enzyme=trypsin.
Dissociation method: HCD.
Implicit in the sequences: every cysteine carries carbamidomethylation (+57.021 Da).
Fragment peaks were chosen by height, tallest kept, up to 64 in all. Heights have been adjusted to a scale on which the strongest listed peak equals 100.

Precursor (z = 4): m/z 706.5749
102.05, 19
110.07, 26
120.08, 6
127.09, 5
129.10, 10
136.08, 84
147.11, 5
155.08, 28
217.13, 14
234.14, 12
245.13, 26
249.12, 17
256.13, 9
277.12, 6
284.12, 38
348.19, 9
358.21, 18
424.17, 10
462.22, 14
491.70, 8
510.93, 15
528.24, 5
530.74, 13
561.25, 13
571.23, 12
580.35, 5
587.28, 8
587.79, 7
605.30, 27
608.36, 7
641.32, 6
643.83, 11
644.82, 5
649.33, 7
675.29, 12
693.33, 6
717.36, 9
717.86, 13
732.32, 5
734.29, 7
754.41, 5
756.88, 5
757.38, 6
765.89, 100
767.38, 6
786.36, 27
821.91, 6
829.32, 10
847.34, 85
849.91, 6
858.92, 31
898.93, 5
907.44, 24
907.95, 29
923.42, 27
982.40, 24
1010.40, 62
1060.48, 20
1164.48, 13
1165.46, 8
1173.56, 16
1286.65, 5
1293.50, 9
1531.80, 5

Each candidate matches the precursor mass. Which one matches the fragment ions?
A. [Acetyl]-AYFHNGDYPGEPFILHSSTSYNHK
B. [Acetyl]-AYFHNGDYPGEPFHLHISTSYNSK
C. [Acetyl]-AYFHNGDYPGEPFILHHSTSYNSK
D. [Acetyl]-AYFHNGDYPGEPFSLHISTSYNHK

[Acetyl]-AYFHNGDYPGEPFILHHSTSYNSK (C). How many b and y ions does each candidate match? 24 for A, 22 for B, 28 for C and 18 for D.

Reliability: confident
Peak assignments:
- 102.05: imm. E
- 110.07: imm. H
- 120.08: imm. F
- 127.09: PG-CO internal
- 129.10: y1-H2O
- 136.08: imm. Y
- 147.11: y1
- 155.08: PG internal
- 217.13: PF-CO internal
- 234.14: y2
- 245.13: PF internal
- 249.12: a2
- 256.13: y4++
- 277.12: b2
- 284.12: PGE internal
- 348.19: y3
- 358.21: PFI internal
- 424.17: b7++
- 462.22: y8++
- 510.93: y13+++
- 528.24: PGEPF internal
- 530.74: y9++
- 561.25: b4
- 587.28: y10++
- 605.30: y16+++
- 641.32: PGEPFI internal
- 643.83: y11++
- 675.29: b5
- 717.36: y12++
- 717.86: y12++ M+1
- 732.32: b6
- 756.88: y13-H2O++
- 757.38: y13-NH3++
- 765.89: y13++
- 786.36: y7
- 821.91: y14-NH3++
- 829.32: b7-H2O
- 847.34: b7
- 849.91: y15-H2O++
- 858.92: y15++
- 898.93: y16-NH3++
- 907.44: y16++
- 907.95: y16++ M+1
- 923.42: y8
- 982.40: a8
- 1010.40: b8
- 1060.48: y9
- 1164.48: b10
- 1173.56: y10
- 1286.65: y11
- 1293.50: b11